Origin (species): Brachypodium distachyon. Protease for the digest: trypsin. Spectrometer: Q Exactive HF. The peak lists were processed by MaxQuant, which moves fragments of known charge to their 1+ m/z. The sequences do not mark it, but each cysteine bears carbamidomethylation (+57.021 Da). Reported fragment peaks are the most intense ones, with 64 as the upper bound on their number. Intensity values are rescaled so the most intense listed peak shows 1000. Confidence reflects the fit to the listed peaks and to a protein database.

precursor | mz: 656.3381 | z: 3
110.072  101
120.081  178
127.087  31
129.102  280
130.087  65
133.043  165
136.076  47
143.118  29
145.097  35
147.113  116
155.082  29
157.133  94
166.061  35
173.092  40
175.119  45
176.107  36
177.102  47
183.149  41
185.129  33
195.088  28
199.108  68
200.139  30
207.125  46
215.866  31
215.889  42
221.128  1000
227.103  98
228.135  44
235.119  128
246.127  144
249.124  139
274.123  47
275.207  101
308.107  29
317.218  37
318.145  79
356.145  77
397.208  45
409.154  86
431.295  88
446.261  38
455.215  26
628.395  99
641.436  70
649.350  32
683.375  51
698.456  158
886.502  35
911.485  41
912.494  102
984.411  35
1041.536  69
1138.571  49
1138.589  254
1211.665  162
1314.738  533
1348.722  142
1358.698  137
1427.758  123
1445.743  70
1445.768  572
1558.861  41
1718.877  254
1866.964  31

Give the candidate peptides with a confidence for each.
TFCIPHGGGGPGMGPIGVKK
Reliability: near certain

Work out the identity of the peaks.
immonium H 110.072
immonium F 120.081
internal GP-CO 127.087
y1-H2O 129.102
y1-NH3 130.087
immonium C(cam) 133.043
y1 147.113
internal GP 155.082
internal HG 195.088
internal PH-CO 207.125
a2 221.128
internal PH 235.119
internal CI-CO 246.127
b2 249.124
internal CI 274.123
y2 275.207
internal FC 308.107
b3 409.154
y4 431.295
y6 641.436
y7 698.456
y14 1211.665
y15 1348.722
y16 1445.768
y17 1558.861
y18 1718.877

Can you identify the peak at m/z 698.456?
m/z 698.456 is y7: the last 7 residues (GPIGVKK), charge 1+.

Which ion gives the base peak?
It is a2 at m/z 221.128: the first 2 residues (TF), charge 1+, minus CO.

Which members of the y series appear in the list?
y1, y2, y4, y6, y7, y14, y15, y16, y17 and y18.

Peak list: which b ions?
b2 and b3.